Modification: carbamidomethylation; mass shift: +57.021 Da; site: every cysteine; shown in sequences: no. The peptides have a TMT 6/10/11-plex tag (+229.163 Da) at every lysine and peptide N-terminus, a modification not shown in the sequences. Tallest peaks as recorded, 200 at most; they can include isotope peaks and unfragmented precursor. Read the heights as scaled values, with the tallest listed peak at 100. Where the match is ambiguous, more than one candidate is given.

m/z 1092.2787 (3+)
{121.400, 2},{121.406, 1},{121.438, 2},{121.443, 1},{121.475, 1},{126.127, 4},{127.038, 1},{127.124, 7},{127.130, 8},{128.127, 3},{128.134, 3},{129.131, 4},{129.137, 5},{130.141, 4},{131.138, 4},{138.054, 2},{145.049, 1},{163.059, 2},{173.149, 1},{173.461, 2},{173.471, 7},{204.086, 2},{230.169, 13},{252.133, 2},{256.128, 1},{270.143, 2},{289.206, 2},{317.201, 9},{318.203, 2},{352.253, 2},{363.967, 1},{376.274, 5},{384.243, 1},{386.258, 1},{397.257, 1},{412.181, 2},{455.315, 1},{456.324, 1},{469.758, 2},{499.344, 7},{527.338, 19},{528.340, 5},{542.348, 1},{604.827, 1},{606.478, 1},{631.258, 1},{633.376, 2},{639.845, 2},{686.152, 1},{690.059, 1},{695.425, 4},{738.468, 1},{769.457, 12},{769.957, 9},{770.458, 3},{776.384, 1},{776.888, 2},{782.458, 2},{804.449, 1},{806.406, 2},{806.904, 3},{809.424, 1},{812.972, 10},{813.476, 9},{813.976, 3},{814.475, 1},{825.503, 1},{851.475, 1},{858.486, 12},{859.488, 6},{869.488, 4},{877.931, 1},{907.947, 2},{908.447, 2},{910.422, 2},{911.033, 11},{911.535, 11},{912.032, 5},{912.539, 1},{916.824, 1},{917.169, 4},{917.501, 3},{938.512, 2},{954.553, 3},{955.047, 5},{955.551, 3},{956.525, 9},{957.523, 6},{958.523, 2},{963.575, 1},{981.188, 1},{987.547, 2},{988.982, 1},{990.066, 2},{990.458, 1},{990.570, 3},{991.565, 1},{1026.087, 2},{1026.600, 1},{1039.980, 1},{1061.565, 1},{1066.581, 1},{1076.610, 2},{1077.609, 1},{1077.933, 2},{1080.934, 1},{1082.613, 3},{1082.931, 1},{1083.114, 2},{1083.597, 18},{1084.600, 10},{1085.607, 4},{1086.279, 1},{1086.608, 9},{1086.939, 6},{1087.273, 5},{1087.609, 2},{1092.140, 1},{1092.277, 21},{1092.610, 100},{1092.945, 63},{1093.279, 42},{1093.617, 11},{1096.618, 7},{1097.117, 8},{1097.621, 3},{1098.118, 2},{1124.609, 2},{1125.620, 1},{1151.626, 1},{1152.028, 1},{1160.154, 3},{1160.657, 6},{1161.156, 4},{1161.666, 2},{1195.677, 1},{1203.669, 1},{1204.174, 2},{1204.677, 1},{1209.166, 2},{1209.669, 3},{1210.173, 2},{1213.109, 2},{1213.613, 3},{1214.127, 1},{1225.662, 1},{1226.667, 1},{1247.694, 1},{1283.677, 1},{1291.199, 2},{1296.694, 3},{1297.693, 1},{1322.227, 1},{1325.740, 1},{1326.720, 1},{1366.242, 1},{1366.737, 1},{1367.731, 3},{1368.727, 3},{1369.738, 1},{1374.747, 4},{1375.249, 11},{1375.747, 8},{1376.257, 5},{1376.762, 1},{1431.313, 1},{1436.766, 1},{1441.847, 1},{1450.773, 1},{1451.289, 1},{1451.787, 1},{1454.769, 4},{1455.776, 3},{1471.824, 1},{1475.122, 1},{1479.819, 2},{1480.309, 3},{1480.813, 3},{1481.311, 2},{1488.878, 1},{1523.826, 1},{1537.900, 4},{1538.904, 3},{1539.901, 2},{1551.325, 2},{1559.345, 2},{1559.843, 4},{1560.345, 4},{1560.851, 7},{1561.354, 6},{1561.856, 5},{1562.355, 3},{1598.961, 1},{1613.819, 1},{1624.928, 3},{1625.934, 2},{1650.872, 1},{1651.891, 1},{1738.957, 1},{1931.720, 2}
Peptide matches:
  SPIPASSSPATAASPVSPKPQPQQEK (confident, 99%)
Modifications: only the fixed ones | Chemical formula: C136[13C]12H243N34[15N]3O45 | Share of listed intensity explained: 55% | Backbone bonds with an ion: 17 of 25 | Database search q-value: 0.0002 | From protein: Meiotically up-regulated protein Msb1/Mug8 domain-containing protein (CTHT_0057410, G0SCJ0) | Location: 934-959
Annotation:
tag reporter	126.127
tag reporter	127.124
tag reporter	127.130
tag reporter	128.127
tag reporter	128.134
tag reporter	129.131
tag reporter	129.137
tag reporter	130.141
tag reporter	131.138
whole tag	230.169
int PAT-H2O	252.133
int PAS	256.128
int PAT	270.143
a_1	289.206
b_1	317.201
b_1 13C	318.203
y_1	376.274
a_2	386.258
int PK	455.315
a_3	499.344
b_3	527.338
b_3 13C	528.340
int SPK	542.348
y_3	633.376
b_5	695.425
int PVSPK	738.468
y_9++	769.457
y_9++ 13C	769.957
y_9++ 13C2	770.458
b_6	782.458
y_10-NH3++	804.449
y_10++	812.972
y_10++ 13C	813.476
y_10++ 13C2	813.976
y_10++ 13C3	814.475
b_7-H2O	851.475
y_5	858.486
y_5 13C	859.488
b_7	869.488
y_12++	911.033
y_12++ 13C	911.535
y_12++ 13C2	912.032
y_12++ 13C3	912.539
b_8-H2O	938.512
y_13++	954.553
y_13++ 13C	955.047
y_13++ 13C2	955.551
b_8	956.525
b_8 13C	957.523
b_8 13C2	958.523
y_14++	990.066
y_14++ 13C	990.570
y_7-NH3	1066.581
y_7	1083.597
y_7 13C	1084.600
y_7 13C2	1085.607
precursor-H2O+++	1086.279
precursor-NH3+++	1086.608
precursor-NH3+++ 13C	1086.939
precursor-NH3+++ 13C2	1087.273
precursor-NH3+++ 13C3	1087.609
precursor+++	1092.277
b_19++	1096.618
b_19++ 13C	1097.117
b_19++ 13C2	1097.621
b_19++ 13C3	1098.118
b_10	1124.609
b_10 13C	1125.620
y_18++	1160.154
y_18++ 13C	1160.657
y_18++ 13C2	1161.156
y_18++ 13C3	1161.666
y_19++	1203.669
y_19++ 13C	1204.174
y_19++ 13C2	1204.677
b_21++	1209.166
b_21++ 13C	1209.669
b_21++ 13C2	1210.173
b_11	1225.662
b_11 13C	1226.667
b_12	1296.694
b_12 13C	1297.693
y_23-NH3++	1366.242
y_23-NH3++ 13C	1366.737
b_13	1367.731
b_13 13C	1368.727
b_13 13C2	1369.738
y_23++	1374.747
y_23++ 13C	1375.249
y_23++ 13C2	1375.747
y_23++ 13C3	1376.257
b_14-H2O	1436.766
b_14	1454.769
b_14 13C	1455.776
y_25++	1479.819
y_25++ 13C	1480.309
y_25++ 13C2	1480.813
y_25++ 13C3	1481.311
y_9	1537.900
y_9 13C	1538.904
y_9 13C2	1539.901
y_10	1624.928
y_10 13C	1625.934
b_16	1650.872

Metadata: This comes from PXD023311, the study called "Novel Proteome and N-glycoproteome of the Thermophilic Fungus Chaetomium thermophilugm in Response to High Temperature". Organism of origin: Thermochaetoides thermophila. Recorded for this sample: strain: CGMCC 3.17990; material: mycelium; medium: CCM medium; time: 3 days growth; temperature: 30, 50 and 55 °C mixed in one TMT set; fraction: 14. Protein cleavage by trypsin. Fragmentation by HCD; spectra measured on Q Exactive Plus.